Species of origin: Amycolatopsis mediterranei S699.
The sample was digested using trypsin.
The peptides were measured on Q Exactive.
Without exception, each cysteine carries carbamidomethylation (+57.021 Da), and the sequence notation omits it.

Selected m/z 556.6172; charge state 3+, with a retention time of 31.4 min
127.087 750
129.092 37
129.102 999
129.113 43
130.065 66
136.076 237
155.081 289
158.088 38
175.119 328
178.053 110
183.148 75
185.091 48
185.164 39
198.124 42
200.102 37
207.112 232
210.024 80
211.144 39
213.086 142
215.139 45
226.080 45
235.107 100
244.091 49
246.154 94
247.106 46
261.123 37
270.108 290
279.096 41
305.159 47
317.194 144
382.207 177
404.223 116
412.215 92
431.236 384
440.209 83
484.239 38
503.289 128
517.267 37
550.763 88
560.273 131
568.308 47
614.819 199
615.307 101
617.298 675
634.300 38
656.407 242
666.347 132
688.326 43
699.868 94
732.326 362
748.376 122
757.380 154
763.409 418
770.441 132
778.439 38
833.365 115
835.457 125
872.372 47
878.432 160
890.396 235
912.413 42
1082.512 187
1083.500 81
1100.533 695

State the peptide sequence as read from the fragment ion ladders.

Given a precursor m/z of 556.6172 and a charge of 3+, the neutral mass equals 1666.830 Da.

y series, read from the C-terminus, beginning at water plus a proton (19.018):
y1 175.119: +156.101 = R
y2 246.154: +71.035 = A
y3 317.194: +71.040 = A
y4 431.236: +114.042 = N
y5 560.273: +129.037 = E
y6 617.298: +57.025 = G
y7 732.326: +115.028 = D
y8 833.365: +101.039 = T
y9 890.396: +57.031 = G
y11 1100.533: +210.137 = a gap that may be L/I + P (this step gives no order)
Taking the last y ion from MH+ leaves 567.30 = an unassigned stretch

Beginning at a proton (1.007), read the b ions from the N-terminus:
b2 155.081: +154.074 = a gap that may be G + P (this step gives no order)
b3 270.108: +115.027 = D
b5 440.209: +170.101 = a gap that may be A + V, or G + L/I (this step gives no order)
b6 568.308: +128.099 = K
b8 778.439: +210.131 = a gap that may be L/I + P (this step gives no order)
b9 835.457: +57.018 = G

Sequence with mass gaps: [gap 154.074]D[gap 170.101]K[gap 210.131]GTDGENAAR.

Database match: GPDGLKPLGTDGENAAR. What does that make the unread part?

The gap of 154.074 is GP, calculated 154.074.
The gap of 170.101 is GL, calculated 170.106.
The gap of 210.131 is PL, calculated 210.137.
Peptide mass: 1666.827 Da (calculated).

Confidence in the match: 0.99
Ions assigned: 127.087 is a2; 1100.533 is y11; 617.298 is y6; 431.236 is y4; 732.326 is y7; 175.119 is y1; 270.108 is b3; 155.081 is b2; 890.396 is y9; 614.819 is y12++; 1082.512 is y11-H2O; 757.380 is y15++; 317.194 is y3; 213.086 is internal PD; 560.273 is y5; 835.457 is b9; 748.376 is y15-H2O++; 833.365 is y8; 246.154 is y2; 699.868 is y14++; 412.215 is a5; 550.763 is y11++; 440.209 is b5; 1083.500 is y11-NH3; 183.148 is internal PL-CO; 244.091 is internal EN; 185.091 is internal PD-CO; 872.372 is y9-H2O; 568.308 is b6; 226.080 is internal EN-H2O; 129.113 is R immonium; 211.144 is internal PL; 484.239 is internal PLGTD; 778.439 is b8; 517.267 is b11-H2O++